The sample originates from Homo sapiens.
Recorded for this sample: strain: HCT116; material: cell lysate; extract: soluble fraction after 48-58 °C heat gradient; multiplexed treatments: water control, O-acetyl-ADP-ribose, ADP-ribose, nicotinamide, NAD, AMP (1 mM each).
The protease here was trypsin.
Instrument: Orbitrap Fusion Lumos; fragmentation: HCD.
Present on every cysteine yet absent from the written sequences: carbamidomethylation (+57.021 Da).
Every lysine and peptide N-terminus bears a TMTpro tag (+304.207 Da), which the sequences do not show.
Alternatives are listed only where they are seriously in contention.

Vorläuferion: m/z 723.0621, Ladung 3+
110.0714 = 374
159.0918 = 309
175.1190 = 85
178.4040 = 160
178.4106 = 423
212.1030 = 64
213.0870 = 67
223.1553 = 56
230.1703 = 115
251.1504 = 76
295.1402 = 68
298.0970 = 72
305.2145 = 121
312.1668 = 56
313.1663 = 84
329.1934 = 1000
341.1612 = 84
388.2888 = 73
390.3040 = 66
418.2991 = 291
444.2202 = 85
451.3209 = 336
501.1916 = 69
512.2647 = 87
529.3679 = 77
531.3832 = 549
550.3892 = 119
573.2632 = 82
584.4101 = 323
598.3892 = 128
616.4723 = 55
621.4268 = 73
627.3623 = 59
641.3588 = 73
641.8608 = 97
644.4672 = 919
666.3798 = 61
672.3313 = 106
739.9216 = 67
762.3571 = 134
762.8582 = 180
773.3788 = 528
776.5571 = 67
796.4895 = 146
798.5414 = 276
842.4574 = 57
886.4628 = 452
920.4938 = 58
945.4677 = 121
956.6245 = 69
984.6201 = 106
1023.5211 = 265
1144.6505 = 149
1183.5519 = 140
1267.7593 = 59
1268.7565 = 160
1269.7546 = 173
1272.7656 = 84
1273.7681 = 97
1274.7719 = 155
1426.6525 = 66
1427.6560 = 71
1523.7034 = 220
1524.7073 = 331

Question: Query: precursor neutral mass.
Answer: Neutral mass = 3 × (m/z − 1.00728) = 2166.164 Da.

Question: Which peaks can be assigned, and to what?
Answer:
- 175.1190: y1
- 329.1934: y3
- 444.2202: y4
- 573.2632: y5
- 672.3313: y6
- 773.3788: y7
- 886.4628: y8
- 1023.5211: y9
- 512.2647: y9^2
- 1183.5519: y10
- 1426.6525: y12
- 1523.7034: y13
- 762.3571: y13^2
- 418.2991: b1
- 531.3832: b2
- 644.4672: b3
- 798.5414: b5
- 984.6201: b6
- 1144.6505: b7
- 641.3588: b8^2
- 312.1668: y3-NH3
- 390.3040: a1
- 616.4723: a3
- 956.6245: a6
- 223.1553: int(HL-CO)
- 251.1504: int(HL)
- 298.0970: int(CH)
- 341.1612: int(PGW)
- 501.1916: int(PGWC)
- 110.0714: immonium H
- 159.0918: immonium W
- 305.2145: cleaved tag
- 641.8608: b8^2+i
- 762.8582: y13^2+i
- 1427.6560: y12+i
- 1524.7073: y13+i

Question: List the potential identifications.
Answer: LLLPGWCHLTVEDGPR - 0.99

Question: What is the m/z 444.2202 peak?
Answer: Assignment for m/z 444.2202: y4, i.e. the last 4 residues (DGPR), charge 1+.

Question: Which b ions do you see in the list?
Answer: b1, b2, b3, b5, b6, b7 and b8.

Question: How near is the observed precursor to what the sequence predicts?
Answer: theoretical_mz=723.0600; error=+3.0 ppm.